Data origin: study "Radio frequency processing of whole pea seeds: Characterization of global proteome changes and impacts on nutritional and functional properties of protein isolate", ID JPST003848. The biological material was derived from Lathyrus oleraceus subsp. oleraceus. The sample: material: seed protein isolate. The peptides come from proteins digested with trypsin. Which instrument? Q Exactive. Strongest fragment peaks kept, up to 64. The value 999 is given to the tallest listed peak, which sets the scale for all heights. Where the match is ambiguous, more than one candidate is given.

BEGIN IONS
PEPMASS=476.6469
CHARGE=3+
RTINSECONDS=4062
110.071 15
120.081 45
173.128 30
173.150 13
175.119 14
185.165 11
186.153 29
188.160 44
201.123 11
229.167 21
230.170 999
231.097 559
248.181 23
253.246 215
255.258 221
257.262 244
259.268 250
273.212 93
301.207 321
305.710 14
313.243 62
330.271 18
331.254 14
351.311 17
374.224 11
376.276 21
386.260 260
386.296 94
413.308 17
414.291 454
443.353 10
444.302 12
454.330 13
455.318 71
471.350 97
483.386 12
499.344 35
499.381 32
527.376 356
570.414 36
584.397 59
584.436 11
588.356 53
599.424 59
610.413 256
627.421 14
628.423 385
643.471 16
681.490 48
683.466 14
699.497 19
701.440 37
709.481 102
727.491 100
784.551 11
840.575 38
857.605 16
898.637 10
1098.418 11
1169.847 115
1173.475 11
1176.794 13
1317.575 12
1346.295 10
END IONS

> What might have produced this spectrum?
(tmt)-AILTVLK(tmt)PD 0.99

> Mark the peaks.
231.097 → y2+ +PD
588.356 → y3+ +K(tmt)
701.440 → y4+ +L
301.207 → b1+ +(tmt)-A
414.291 → b2+ +I
527.376 → b3+ +L
628.423 → b4+ +T
727.491 → b5+ +V
840.575 → b6+ +L
599.424 → b7++ +K(tmt)
610.413 → b4-H2O+
709.481 → b5-H2O+
273.212 → a1+
386.296 → a2+
499.381 → a3+
699.497 → a5+
173.128 → TV-CO internal
201.123 → TV internal
443.353 → LK(tmt)-CO internal
455.318 → K(tmt)P internal
471.350 → LK(tmt) internal
570.414 → VLK(tmt) internal
230.170 → tag ion

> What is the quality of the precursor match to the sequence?
m/z calculated: 476.6461. Resulting error: +1.7 ppm.

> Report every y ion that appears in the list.
y2, y3 and y4.

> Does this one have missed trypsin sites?
Zero missed sites.

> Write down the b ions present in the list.
b1, b2, b3, b4, b5, b6 and b7.